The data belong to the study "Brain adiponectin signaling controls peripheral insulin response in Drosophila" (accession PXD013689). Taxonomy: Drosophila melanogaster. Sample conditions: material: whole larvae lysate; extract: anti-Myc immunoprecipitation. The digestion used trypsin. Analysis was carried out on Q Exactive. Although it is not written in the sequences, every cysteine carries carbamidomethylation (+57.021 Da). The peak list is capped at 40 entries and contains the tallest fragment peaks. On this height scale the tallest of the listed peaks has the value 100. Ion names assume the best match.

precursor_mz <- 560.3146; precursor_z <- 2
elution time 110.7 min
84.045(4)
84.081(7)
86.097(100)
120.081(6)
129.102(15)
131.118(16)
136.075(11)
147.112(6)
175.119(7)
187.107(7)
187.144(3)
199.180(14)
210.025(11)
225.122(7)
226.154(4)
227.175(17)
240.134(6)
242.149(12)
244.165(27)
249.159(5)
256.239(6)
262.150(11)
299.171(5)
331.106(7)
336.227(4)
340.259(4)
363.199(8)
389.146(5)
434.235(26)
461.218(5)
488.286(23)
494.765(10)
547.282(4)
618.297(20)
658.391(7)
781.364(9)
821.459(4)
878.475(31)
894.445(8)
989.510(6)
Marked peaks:
147.112: y1 +K
244.165: y2 +P
488.286: y4 +PF
658.391: y6 +GL
821.459: y7 +Y
878.475: y8 +G
242.149: b2 +IQ
299.171: b3 +G
129.102: y1-H2O
226.154: y2-H2O
989.510: y9-NH3
225.122: b2-NH3
84.045: imm. Q-NH3
84.081: imm. K-NH3
86.097: imm. L/I
120.081: imm. F
136.075: imm. Y
Proposed peptides:
- IQGYGLPFPK	0.99
PTMs: none | Calculated monoisotopic mass: 1118.6124 Da | Precursor error: +2.0 ppm | Explained intensity: 56% | Bond coverage: 6 of 9 | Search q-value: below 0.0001 | Neutral mass: 1118.615 Da | Order not shown by the fragments: I1-Q2, G5-L6, P7-F8